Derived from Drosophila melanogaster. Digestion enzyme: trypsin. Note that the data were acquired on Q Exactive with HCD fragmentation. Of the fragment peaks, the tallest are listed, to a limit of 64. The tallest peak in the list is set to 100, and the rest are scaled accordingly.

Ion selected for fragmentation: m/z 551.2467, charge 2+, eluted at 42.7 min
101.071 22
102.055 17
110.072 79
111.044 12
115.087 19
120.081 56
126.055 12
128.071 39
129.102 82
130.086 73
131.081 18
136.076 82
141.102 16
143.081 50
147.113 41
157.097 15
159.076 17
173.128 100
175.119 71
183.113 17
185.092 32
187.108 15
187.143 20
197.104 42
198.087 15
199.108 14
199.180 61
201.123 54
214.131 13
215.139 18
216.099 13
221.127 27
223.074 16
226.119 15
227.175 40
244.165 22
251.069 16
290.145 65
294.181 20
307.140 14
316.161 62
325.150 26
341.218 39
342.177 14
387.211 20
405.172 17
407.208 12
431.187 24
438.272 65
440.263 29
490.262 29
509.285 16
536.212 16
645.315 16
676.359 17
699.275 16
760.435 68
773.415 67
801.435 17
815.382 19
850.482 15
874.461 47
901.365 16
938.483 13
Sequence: SLTTYMN[+0.9840]DR
Assignment confidence: 0.99
Chemical formula: C45H72N12O18S
Calculated mass: 1100.4808 Da
Bonds covered: 6 of 8
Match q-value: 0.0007
Peaks accounted for:
175.119: y1+
290.145: y2+
405.172: y3+
536.212: y4+
699.275: y5+
901.365: y7+
201.123: b2+
183.113: b2-H2O+
173.128: a2+
136.076: Y immonium